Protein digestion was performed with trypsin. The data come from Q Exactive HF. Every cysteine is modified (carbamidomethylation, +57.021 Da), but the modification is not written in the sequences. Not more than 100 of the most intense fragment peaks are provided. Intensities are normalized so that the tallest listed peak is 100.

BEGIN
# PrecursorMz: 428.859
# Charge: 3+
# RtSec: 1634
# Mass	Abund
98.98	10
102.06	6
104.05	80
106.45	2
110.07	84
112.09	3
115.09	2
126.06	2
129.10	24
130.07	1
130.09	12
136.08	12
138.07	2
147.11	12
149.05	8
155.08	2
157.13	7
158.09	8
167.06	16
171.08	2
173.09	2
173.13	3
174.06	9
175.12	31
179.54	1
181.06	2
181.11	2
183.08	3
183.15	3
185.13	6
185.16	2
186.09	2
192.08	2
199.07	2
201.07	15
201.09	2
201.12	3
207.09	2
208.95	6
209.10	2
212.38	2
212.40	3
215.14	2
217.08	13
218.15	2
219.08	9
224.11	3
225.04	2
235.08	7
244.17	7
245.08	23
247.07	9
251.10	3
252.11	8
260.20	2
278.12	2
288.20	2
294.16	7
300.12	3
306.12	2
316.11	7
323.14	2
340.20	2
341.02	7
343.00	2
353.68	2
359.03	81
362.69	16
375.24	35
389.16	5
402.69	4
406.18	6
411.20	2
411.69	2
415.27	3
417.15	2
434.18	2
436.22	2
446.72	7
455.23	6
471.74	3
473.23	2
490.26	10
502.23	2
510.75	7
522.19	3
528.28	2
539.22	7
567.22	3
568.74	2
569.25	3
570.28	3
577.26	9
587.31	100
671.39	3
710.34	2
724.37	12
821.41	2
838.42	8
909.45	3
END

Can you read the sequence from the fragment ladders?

Precursor m/z 428.859 at 3+ works out to 1283.555 Da neutral mass.

y-ion ladder, read starting at the C-terminus, from H2O plus a proton (19.018):
y1 175.12: +156.10 = R
y2 288.20: +113.08 = L/I
y3 375.24: +87.04 = S
y4 490.26: +115.02 = D
y5 587.31: +97.05 = P
y6 724.37: +137.06 = H
y7 838.42: +114.05 = N
y8 909.45: +71.03 = A
The whole peptide (MH+) lies 375.11 above the last y ion, matching a gap, left open

That gives {375.11}ANHPDSLR; these steps do not settle the rest. L stands for leucine or isoleucine, which have the same mass.

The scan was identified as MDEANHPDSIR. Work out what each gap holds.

375.11: MDE, 375.110 by calculation
Total: 1283.556 Da calculated, 1283.555 Da from the precursor.

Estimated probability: 0.99
Fragment matches:
E immonium	102.06
M immonium	104.05
H immonium	110.07
R-NH3 immonium	112.09
y1-NH3+	158.09
internal EA-CO	173.09
internal SI-CO	173.13
y1+	175.12
internal EA-H2O	183.08
internal AN	186.09
internal EA	201.09
internal SI	201.12
internal DE-CO	217.08
a2+	219.08
internal NH-CO	224.11
internal DE	245.08
b2+	247.07
internal NH	252.11
y2+	288.20
y5++	294.16
internal PDS	300.12
internal DEA	316.11
internal ANH	323.14
y6-H2O++	353.68
y6++	362.69
y3+	375.24
b7-H2O++	389.16
y7-NH3++	411.20
y8-NH3++	446.72
y8++	455.23
y4-NH3+	473.23
y4+	490.26
y9-H2O++	510.75
y5-NH3+	570.28
y10++	577.26
y5+	587.31
y6+	724.37
y7+	838.42
y8+	909.45